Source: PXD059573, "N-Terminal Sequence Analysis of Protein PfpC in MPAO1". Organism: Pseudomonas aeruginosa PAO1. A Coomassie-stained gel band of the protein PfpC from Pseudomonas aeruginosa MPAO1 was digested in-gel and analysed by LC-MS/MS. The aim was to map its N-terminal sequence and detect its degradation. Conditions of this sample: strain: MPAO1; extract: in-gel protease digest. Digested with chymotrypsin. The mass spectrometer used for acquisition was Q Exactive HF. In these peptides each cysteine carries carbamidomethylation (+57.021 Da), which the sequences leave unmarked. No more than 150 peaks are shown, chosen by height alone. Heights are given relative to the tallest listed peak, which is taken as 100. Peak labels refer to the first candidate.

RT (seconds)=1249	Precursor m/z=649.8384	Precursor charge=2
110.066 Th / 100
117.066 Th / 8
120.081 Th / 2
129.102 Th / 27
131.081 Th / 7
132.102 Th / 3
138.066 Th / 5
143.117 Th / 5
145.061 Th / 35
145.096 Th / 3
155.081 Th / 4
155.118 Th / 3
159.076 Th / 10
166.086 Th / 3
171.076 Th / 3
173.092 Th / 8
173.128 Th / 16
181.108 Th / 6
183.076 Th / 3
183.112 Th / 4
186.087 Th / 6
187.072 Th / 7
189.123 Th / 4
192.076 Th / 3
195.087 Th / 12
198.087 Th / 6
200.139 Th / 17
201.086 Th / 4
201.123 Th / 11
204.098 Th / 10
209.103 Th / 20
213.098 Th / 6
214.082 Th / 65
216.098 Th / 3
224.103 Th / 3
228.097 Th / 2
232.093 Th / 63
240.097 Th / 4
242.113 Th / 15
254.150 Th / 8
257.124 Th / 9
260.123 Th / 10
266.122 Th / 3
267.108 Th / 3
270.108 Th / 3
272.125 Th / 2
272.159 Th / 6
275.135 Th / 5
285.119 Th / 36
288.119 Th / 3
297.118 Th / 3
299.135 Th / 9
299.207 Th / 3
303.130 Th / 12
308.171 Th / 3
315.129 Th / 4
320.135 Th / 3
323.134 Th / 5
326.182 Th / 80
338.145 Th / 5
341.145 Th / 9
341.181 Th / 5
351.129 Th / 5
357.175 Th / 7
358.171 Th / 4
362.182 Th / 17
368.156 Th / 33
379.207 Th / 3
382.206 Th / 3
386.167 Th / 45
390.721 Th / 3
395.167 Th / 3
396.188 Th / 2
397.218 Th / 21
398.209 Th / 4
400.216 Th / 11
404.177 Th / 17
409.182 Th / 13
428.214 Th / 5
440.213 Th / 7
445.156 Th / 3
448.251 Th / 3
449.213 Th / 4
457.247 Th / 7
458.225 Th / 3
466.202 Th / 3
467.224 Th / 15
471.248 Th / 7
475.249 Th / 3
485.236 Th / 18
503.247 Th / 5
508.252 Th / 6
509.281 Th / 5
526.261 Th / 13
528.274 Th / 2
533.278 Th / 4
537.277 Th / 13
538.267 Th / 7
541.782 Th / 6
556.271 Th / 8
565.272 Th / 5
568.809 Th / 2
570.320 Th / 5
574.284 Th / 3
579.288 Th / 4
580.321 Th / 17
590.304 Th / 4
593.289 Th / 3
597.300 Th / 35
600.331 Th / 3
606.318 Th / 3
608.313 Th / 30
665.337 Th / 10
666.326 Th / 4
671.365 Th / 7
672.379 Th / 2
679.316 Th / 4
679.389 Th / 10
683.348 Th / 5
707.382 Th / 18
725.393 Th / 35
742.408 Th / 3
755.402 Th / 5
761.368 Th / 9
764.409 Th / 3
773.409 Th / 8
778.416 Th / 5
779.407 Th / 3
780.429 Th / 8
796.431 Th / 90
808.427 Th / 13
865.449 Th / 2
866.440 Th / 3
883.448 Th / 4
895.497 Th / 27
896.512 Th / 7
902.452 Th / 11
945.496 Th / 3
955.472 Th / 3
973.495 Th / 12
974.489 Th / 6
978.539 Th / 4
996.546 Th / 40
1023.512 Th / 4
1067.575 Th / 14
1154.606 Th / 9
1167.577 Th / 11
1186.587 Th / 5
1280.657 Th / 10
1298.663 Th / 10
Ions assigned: y8 = 796.431, y3 = 326.182, b3-18 = 214.082, b3 = 232.093, b5-18 = 386.167, y10 = 996.546, b4-18 = 285.119, b2 = 145.061, y6 = 597.300, y7 = 725.393, y9 = 895.497, y4 = 397.218, int AH = 209.103, y7-18 = 707.382, b6-18 = 485.236, b5 = 404.177, int AK = 200.139, int TV-28 = 173.128, int SAT-18 = 242.113, y11 = 1067.575, y5 = 526.261, int AEAH = 409.182, b4 = 303.130, b11 = 973.495, int HG = 195.087, int TV = 201.123, int AKAE = 400.216, b13 = 1167.577, b10 = 902.452, a3 = 204.098, int SAT = 260.123, prec = 1298.663, int SA = 159.076, y12 = 1154.606, b7-18 = 556.271, a2 = 117.066, int AT = 173.092, int ATV-18 = 254.150, b9 = 773.409, int SA-28 = 131.081, int AH-28 = 181.108, int GSA-18 = 198.087, int ATV = 272.159, y5-18 = 508.252, y8-18 = 778.416, b6 = 503.247, int EAH = 338.145, a4 = 275.135, b9-18 = 755.402, y2 = 189.123, y10-18 = 978.539, int TV-18 = 183.112, int AE = 201.086, y6-18 = 579.288, int AT-18 = 155.081, y8-17 = 779.407, y4-18 = 379.207, int AHG = 266.122, int EAHG = 395.167, int EAH-18 = 320.135, y9^2+ = 448.251, int VAK = 299.207, y3-18 = 308.171, int AT-28 = 145.096, y1 = 132.102, int AE-18 = 183.076, y13^2+ = 606.318, a11 = 945.496, b7 = 574.284, a6 = 475.249, int GSA = 216.098, int AEA = 272.125, y12-18^2+ = 568.809
Sequence: SGSATVAKAEAHGL
Conf.: very strong
PTMs: none | Chemical formula: C54H91N17O20 | Calculated monoisotopic mass: 1297.6626 Da | Explained intensity: 64% | Bond coverage: 13 of 13 | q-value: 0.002 | Protein match: Ketol-acid reductoisomerase (NADP(+)) (ilvC, Q9HVA2) | Species: Pseudomonas aeruginosa | Neutral mass: 1297.662 Da | Termini: one end was not made by the enzyme | Order not fixed by the main ion series: none